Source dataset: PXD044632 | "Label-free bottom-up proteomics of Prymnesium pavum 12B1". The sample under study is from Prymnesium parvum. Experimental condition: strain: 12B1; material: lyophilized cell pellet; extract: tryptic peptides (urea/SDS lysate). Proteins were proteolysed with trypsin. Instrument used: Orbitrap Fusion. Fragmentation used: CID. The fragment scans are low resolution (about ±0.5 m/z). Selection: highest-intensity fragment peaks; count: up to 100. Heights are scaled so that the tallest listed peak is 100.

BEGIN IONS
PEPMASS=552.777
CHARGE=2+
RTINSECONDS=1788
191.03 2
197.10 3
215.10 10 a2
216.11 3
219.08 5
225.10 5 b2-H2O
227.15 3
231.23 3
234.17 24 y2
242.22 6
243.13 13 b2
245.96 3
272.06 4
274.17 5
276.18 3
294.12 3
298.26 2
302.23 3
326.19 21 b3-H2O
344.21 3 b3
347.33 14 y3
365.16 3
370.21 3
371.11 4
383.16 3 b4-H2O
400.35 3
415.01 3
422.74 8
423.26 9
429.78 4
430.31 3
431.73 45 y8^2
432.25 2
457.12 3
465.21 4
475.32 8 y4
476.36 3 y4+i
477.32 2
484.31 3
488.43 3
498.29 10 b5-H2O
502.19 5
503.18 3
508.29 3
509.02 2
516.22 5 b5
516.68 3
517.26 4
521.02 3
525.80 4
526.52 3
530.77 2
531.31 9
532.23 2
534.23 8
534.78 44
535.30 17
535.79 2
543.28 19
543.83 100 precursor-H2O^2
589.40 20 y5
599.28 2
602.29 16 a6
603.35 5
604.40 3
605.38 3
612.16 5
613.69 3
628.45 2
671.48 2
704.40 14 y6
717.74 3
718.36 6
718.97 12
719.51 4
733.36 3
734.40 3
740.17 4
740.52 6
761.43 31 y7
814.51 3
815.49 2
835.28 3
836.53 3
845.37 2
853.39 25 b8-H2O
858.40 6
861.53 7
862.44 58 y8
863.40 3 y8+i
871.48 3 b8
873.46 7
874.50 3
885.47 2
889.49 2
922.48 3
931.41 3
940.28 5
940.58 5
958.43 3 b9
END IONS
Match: ELTGDNQLSK - 0.99
PTMs: none | Monoisotopic mass: 1103.5459 Da | Intensity explained: 55% | Backbone bonds with an ion: 8 of 9 | Protein match: RNA helicase (AB1Y20_000349, A0AB34K638) | Position in protein: 614-623 | Organism: Prymnesium parvum | Residues whose order the peaks leave open: E1-L2